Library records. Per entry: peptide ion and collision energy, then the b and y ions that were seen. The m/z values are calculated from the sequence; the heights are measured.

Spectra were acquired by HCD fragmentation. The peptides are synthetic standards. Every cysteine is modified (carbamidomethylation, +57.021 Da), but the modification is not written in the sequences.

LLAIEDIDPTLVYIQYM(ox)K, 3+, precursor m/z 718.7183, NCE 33
147.113 | 22 y1,
227.175 | 77 b2,
294.148 | 23 y2,
298.213 | 50 b3,
457.212 | 37 y3,
585.270 | 30 y4,
655.366 | 22 b6,
698.354 | 37 y5,
750.394 | 38 y12++,
768.450 | 15 b7,
861.417 | 68 y6,
872.429 | 7 y14++,
883.477 | 31 b8,
960.486 | 35 y7,
964.490 | 100 y16++,
1073.570 | 14 y8,
1081.578 | 17 b10,
1271.670 | 11 y10,
1386.697 | 7 y11

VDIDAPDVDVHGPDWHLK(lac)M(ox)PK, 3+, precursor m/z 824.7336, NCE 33
147.113 | 15 y1,
215.103 | 100 b2,
244.166 | 61 y2,
328.187 | 18 b3,
391.201 | 32 y3,
421.234 | 5 y6++,
443.214 | 33 b4,
514.251 | 10 b5,
591.317 | 27 y4,
620.313 | 9 y9++,
648.824 | 19 y10++,
704.401 | 22 y5,
717.353 | 45 y11++,
766.888 | 18 y12++,
824.401 | 59 y13++,
841.460 | 17 y6,
873.935 | 18 y14++,
931.449 | 16 y15++,
979.975 | 70 y16++,
1015.494 | 36 y17++,
1027.539 | 30 y7,
1041.500 | 18 b18++,
1073.007 | 22 y18++,
1129.549 | 8 y19++,
1142.566 | 9 y8,
1239.619 | 30 y9,
1296.641 | 67 y10,
1433.699 | 32 y11,
1532.768 | 7 y12,
1647.795 | 7 y13

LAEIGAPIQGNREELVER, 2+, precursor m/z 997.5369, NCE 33
175.119 | 100 y1,
185.128 | 36 b2,
304.162 | 8 y2,
314.171 | 49 b3,
403.230 | 8 y3,
484.277 | 7 b5,
516.314 | 31 y4,
555.314 | 11 b6,
645.357 | 21 y5,
720.384 | 36 y12++,
755.902 | 9 y13++,
774.399 | 16 y6,
784.413 | 14 y14++,
796.426 | 7 b15++,
840.955 | 87 y15++,
905.476 | 14 y16++,
1220.675 | 6 b12,
1349.717 | 8 b13,
1439.760 | 12 y12,
1478.760 | 21 b14,
1819.955 | 31 b17

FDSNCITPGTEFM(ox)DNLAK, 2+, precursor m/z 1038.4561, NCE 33
147.113 | 34 y1,
218.150 | 18 y2,
263.103 | 21 b2,
350.135 | 12 b3,
445.277 | 16 y4,
464.178 | 22 b4,
560.304 | 13 y5,
1141.519 | 19 y10,
1238.572 | 100 y11,
1339.620 | 35 y12

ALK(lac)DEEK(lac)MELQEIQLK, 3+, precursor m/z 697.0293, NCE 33
147.113 | 42 y1,
185.128 | 18 b2,
260.197 | 33 y2,
385.245 | 68 b3,
388.255 | 58 y3,
436.266 | 5 y7++,
479.740 | 23 b7++,
500.271 | 26 b4,
501.340 | 62 y4,
545.260 | 5 b8++,
629.314 | 31 b5,
630.382 | 82 y5,
730.353 | 9 b11++,
758.357 | 63 b6,
758.441 | 100 y6,
871.525 | 87 y7,
958.473 | 65 b7,
1000.567 | 72 y8,
1089.513 | 16 b8,
1131.608 | 45 y9,
1218.556 | 17 b9

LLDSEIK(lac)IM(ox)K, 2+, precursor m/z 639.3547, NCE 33
147.113 | 14 y1,
227.175 | 51 b2,
294.148 | 43 y2,
342.202 | 22 b3,
360.720 | 2 y5++,
407.232 | 39 y3,
425.241 | 6 y6++,
429.234 | 6 b4,
558.277 | 8 b5,
607.348 | 42 y4,
671.361 | 2 b6,
720.432 | 30 y5,
849.475 | 12 y6,
871.477 | 3 b7,
936.507 | 37 y7,
1051.534 | 100 y8,
1164.618 | 17 y9

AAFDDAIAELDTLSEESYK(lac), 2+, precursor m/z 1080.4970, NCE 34
143.081 | 25 b2,
290.150 | 24 b3,
405.177 | 58 b4,
520.204 | 70 b5,
591.241 | 65 b6,
598.272 | 48 y4,
704.325 | 26 b7,
727.314 | 30 y5,
814.346 | 85 y6,
1028.478 | 40 y8,
1143.505 | 50 y9,
1256.589 | 64 y10,
1385.632 | 100 y11,
1456.669 | 69 y12

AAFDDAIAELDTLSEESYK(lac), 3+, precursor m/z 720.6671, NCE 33
143.081 | 9 b2,
591.241 | 23 b6,
704.325 | 21 b7,
727.314 | 23 y5,
775.362 | 18 b8,
814.346 | 100 y6,
904.405 | 14 b9,
927.431 | 29 y7,
1028.478 | 21 y8,
1143.505 | 50 y9

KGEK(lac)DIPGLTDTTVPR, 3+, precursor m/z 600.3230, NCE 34
175.119 | 21 y1,
186.124 | 2 b2,
258.145 | 13 b4++,
272.172 | 38 y2,
287.171 | 2 y5++,
315.166 | 4 b3,
315.658 | 6 b5++,
371.240 | 21 y3,
420.727 | 3 b7++,
449.237 | 6 b8++,
472.288 | 46 y4,
515.282 | 10 b4,
528.788 | 17 y10++,
556.303 | 5 b10++,
573.336 | 81 y5,
630.309 | 53 b5,
688.362 | 66 y6,
743.393 | 100 b6,
789.410 | 83 y7,
897.468 | 83 b8,
902.494 | 10 y8,
959.516 | 29 y9,
1010.552 | 32 b9,
1056.568 | 16 y10,
1111.599 | 3 b10,
1226.626 | 2 b11

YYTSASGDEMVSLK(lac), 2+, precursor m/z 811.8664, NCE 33
327.134 | 63 b2,
428.182 | 15 b3,
778.401 | 27 y6,
893.428 | 13 y7,
950.450 | 34 y8,
1037.482 | 100 y9,
1108.519 | 51 y10,
1195.551 | 57 y11,
1296.599 | 82 y12,
1459.662 | 7 y13

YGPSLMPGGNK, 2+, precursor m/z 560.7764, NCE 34
147.113 | 13 y1,
221.092 | 6 b2,
261.156 | 4 y2,
318.177 | 3 y3,
375.199 | 5 y4,
405.177 | 2 b4,
450.734 | 30 y9++,
472.251 | 100 y5,
479.245 | 2 y10++,
518.261 | 2 b5,
603.292 | 34 y6,
716.376 | 19 y7,
803.408 | 37 y8,
860.397 | 3 b9,
900.461 | 12 y9,
957.482 | 16 y10

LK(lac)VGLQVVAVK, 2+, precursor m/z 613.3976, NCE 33
147.113 | 14 y1,
246.181 | 6 y2,
314.207 | 75 b2,
317.218 | 16 y3,
356.224 | 2 b6++,
405.758 | 2 b7++,
413.276 | 14 b3,
416.287 | 15 y4,
455.292 | 1 b8++,
470.297 | 2 b4,
515.355 | 8 y5,
540.345 | 3 b10++,
556.856 | 5 y10++,
583.381 | 2 b5,
643.414 | 8 y6,
711.440 | 4 b6,
756.498 | 6 y7,
810.508 | 5 b7,
813.519 | 71 y8,
912.588 | 100 y9,
980.614 | 1 b9,
1112.704 | 6 y10